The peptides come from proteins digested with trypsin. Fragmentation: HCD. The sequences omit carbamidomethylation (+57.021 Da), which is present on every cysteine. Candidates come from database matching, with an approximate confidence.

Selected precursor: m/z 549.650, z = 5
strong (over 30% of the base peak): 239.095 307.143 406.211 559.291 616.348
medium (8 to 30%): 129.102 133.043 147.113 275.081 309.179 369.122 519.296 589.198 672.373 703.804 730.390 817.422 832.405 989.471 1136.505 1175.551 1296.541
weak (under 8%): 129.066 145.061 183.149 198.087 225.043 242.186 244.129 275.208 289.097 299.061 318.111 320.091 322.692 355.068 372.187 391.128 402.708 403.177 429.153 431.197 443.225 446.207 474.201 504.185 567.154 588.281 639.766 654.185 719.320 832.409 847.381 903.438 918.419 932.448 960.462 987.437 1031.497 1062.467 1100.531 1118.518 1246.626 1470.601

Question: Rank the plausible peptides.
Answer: {"IKDAMICAGASGVSSCM(ox)GDSGGPLVCK": "99%"}

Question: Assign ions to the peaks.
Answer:
147.113 → y1 +K
307.143 → y2 +C
406.211 → y3 +V
519.296 → y4 +L
616.348 → y5 +P
730.390 → y7 +GG
817.422 → y8 +S
932.448 → y9 +D
989.471 → y10 +G
1136.505 → y11 +M(ox)
1296.541 → y12 +C
1470.601 → y14 +SS
242.186 → b2 +IK
559.291 → b5 +DAM
672.373 → b6 +I
832.405 → b7 +C
903.438 → b8 +A
960.462 → b9 +G
1031.497 → b10 +A
1175.551 → b12 +SG
588.281 → b12^2+
129.102 → y1-H2O
639.766 → y12-H2O^2+
1100.531 → b11-H2O
129.066 → int. AG
145.061 → int. SG
244.129 → int. KD
289.097 → int. CAG
318.111 → int. DAM
320.091 → int. M(ox)GD
431.197 → int. DAMI
446.207 → int. KDAM
133.043 → C(cam) immonium

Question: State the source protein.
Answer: Chymotrypsinogen A (P00766, Bos taurus), residues 176 to 202 (other genes whose proteins hold it: 1).

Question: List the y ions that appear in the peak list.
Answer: y1, y2, y3, y4, y5, y7, y8, y9, y10, y11, y12 and y14.

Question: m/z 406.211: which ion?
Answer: The ion y3 gives the peak at m/z 406.211; it corresponds to the last 3 residues (VCK), charge 1+.

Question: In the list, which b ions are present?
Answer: b2, b5, b6, b7, b8, b9, b10 and b12.